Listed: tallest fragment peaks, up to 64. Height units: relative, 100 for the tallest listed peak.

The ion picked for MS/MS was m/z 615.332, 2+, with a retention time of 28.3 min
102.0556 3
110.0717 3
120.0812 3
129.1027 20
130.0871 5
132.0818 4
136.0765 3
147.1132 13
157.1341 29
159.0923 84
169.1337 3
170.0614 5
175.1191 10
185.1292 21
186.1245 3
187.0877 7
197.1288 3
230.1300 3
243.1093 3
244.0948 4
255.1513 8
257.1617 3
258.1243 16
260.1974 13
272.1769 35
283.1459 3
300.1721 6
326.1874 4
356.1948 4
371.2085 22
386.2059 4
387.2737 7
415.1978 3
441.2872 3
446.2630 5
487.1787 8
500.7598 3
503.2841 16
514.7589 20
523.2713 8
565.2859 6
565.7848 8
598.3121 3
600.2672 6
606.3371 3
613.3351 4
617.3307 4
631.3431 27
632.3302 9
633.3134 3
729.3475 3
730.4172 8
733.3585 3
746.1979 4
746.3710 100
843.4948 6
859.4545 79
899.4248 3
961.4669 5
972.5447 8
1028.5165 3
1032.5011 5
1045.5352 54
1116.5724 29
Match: IAWIDQGGEIK, 99%
Chemical formula: C56H88N14O17 | Calculated monoisotopic mass: 1228.6452 Da | Matched intensity: 78% | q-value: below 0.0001 | From protein: Looped-hinge helix DNA binding domain-containing protein, AbrB family (SAMN02745219_00239, A0A1M6AQT2) | Observed mass: 1228.649 Da | Order not fixed by the main ion series: G8-E9
Fragment matches: 102.0556 [imm. E], 129.1027 [y1-H2O], 130.0871 [y1-NH3], 147.1132 [y1], 157.1341 [a2], 159.0923 [imm. W], 185.1292 [b2], 230.1300 [int AW-CO], 243.1093 [int QGG], 244.0948 [int DQ], 258.1243 [int AW], 260.1974 [y2], 272.1769 [int WI-CO], 300.1721 [int WI], 371.2085 [b3], 415.1978 [int WID], 446.2630 [y4], 503.2841 [y5], 514.7589 [y9-NH3++], 523.2713 [y9++], 613.3351 [y6-H2O], 631.3431 [y6], 729.3475 [y7-NH3], 746.3710 [y7], 859.4545 [y8], 1028.5165 [y9-NH3], 1045.5352 [y9], 1116.5724 [y10]

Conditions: Sample from Desulfofundulus sp. TPOSR. Experimental condition: strain: TPOSR (DSM 110707); genome: GCF_011393055.1; material: cells; treatment: lactate (20 mM) as electron donor; time: mid-exponential phase. The enzyme used for digestion was trypsin. Fragmentation was carried out by HCD, with Orbitrap Exploris 480 as the instrument.